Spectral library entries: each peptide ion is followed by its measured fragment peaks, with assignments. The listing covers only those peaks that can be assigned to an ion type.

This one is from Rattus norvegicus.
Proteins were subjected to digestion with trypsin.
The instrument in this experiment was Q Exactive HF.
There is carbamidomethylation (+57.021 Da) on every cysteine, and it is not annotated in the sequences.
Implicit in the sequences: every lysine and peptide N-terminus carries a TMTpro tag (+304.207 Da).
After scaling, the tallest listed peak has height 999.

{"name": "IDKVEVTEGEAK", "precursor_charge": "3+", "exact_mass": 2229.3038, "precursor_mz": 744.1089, "peakList": [[305.214, 478, "tag ion"], [418.298, 269, "b1+"], [451.320, 999, "y1+"], [522.357, 269, "y2+"], [533.325, 269, "b2+"], [708.422, 415, "y4+"], [837.467, 225, "y5+"], [854.984, 200, "b10++"], [938.512, 440, "y6+"], [965.628, 160, "b3+"], [1064.696, 224, "b4+"], [1166.622, 250, "y8+"], [1193.738, 684, "b5+"], [1265.698, 577, "y9+"], [1292.807, 445, "b6+"], [1393.853, 211, "b7+"], [1522.898, 263, "b8+"], [1697.993, 231, "y10+"], [1780.005, 160, "b11+"], [1813.019, 164, "y11+"]]}
Match probability: 0.99

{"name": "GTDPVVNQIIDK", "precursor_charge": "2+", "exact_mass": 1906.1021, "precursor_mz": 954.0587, "peakList": [[243.109, 29, "NQ internal"], [305.214, 109, "tag ion"], [362.236, 56, "b1+"], [451.320, 389, "y1+"], [463.283, 61, "b2+"], [538.299, 37, "PVVNQ internal"], [560.299, 23, "b3-H2O+"], [566.347, 231, "y2+"], [578.310, 999, "b3+"], [651.382, 50, "PVVNQI internal"], [675.363, 46, "b4+"], [679.431, 264, "y3+"], [746.437, 113, "a5+"], [774.432, 312, "b5+"], [792.514, 142, "y4+"], [845.505, 38, "a6+"], [873.499, 257, "b6+"], [903.547, 37, "y5-NH3+"], [920.573, 79, "y5+"], [945.054, 65, "parent-H2O++"], [987.542, 133, "b7+"], [1017.590, 28, "y6-NH3+"], [1034.617, 254, "y6+"], [1133.685, 171, "y7+"], [1200.688, 23, "a9+"], [1228.686, 170, "b9+"], [1311.794, 24, "y9-H2O+"], [1312.780, 50, "y9-NH3+"], [1329.806, 506, "y9+"], [1341.770, 101, "b10+"], [1444.835, 33, "y10+"], [1456.796, 160, "b11+"]]}
Match probability: 0.99

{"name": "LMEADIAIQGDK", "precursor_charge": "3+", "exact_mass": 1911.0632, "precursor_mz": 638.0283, "peakList": [[157.133, 39, "IA-CO internal"], [185.128, 18, "IA internal"], [187.071, 27, "AD internal"], [242.150, 23, "IQ internal"], [283.677, 12, "y2++"], [298.103, 14, "EAD-H2O internal"], [301.114, 12, "QGD internal"], [305.214, 37, "tag ion"], [316.114, 22, "EAD internal"], [367.212, 63, "y4-H2O++"], [418.298, 76, "b1+"], [451.320, 140, "y1+"], [549.339, 107, "b2+"], [566.346, 72, "y2+"], [623.368, 336, "y3+"], [678.381, 179, "b3+"], [733.417, 33, "y4-H2O+"], [734.400, 106, "y4-NH3+"], [749.419, 115, "b4+"], [751.427, 164, "y4+"], [846.434, 16, "b5-H2O+"], [864.445, 999, "b5+"], [864.507, 50, "y5+"], [935.546, 19, "y6+"], [949.534, 20, "a6+"], [977.529, 136, "b6+"], [1020.573, 10, "a7+"], [1048.566, 254, "b7+"], [1161.653, 13, "b8+"]]}
Match probability: 0.99